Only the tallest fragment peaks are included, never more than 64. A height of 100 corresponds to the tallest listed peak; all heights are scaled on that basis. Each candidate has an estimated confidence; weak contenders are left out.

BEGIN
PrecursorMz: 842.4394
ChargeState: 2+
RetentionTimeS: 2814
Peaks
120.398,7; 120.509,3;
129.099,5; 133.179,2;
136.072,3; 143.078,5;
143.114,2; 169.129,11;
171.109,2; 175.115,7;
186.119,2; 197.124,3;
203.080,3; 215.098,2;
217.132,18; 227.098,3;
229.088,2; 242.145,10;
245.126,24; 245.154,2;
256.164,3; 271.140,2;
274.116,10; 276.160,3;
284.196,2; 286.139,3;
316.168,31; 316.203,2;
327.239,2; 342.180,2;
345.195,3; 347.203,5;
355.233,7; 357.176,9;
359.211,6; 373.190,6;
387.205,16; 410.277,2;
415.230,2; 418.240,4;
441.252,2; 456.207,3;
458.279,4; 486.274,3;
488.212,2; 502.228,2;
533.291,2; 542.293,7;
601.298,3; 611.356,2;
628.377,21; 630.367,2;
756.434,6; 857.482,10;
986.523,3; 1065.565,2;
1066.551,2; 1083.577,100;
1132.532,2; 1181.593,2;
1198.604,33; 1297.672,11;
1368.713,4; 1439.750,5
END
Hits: {"LMAAVDPETQPLAATR": 0.99}
Error: -1.1 ppm
Matched intensity: 65%
Bond coverage: 11 of 15
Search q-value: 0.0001
Fragment matches: 256.164: internal LAA; 286.139: internal AVD; 316.168: b3; 347.203: y3; 357.176: internal AAVD; 359.211: a4; 373.190: internal MAAV; 387.205: b4; 418.240: y4; 456.207: internal PETQ; 458.279: a5; 486.274: b5; 533.291: y10-H2O^2; 542.293: y10^2; 601.298: b6; 611.356: y6-NH3; 628.377: y6; 756.434: y7; 857.482: y8; 986.523: y9; 1065.565: y10-H2O; 1066.551: y10-NH3; 1083.577: y10; 1198.604: y11; 1297.672: y12; 1368.713: y13; 1439.750: y14

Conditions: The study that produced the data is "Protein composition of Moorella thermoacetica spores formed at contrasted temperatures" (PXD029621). Species sampled: Moorella thermoacetica ATCC 39073. Protease used: trypsin. The measurements used Exactive Plus as the mass spectrometer and HCD for fragmentation.